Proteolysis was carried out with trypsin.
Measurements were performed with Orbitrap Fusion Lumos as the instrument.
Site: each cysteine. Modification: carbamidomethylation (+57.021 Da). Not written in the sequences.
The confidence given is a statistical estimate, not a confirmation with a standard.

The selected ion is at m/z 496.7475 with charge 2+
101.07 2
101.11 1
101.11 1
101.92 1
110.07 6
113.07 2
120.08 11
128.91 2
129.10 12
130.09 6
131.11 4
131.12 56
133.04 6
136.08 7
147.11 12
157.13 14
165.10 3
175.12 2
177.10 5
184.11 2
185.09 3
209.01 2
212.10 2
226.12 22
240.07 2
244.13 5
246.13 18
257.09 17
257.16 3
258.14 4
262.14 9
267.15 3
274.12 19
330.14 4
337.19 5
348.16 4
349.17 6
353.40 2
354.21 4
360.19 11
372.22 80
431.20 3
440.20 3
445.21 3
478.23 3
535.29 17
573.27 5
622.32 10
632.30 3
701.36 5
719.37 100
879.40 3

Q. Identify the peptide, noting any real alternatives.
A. LCPSYPQK (0.99)

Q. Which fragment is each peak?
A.
147.11 → y(1)
372.22 → y(3)
535.29 → y(4)
622.32 → y(5)
719.37 → y(6)
360.19 → y(6)²⁺
879.40 → y(7)
440.20 → y(7)²⁺
274.12 → b(2)
129.10 → y(1)-H2O
130.09 → y(1)-NH3
257.16 → y(2)-H2O
258.14 → y(2)-NH3
354.21 → y(3)-H2O
701.36 → y(6)-H2O
431.20 → y(7)-H2O²⁺
246.13 → a(2)
185.09 → internal PS
226.12 → internal PQ
330.14 → internal PSY-H2O
348.16 → internal PSY
445.21 → internal PSYP
573.27 → internal PSYPQ
101.07 → Imm-Q
101.11 → Imm-K
133.04 → Imm-C(cam)
136.08 → Imm-Y

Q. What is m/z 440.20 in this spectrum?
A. The peak at m/z 440.20 is the ion y(7)²⁺, which here means the last 7 residues (CPSYPQK), charge 2+.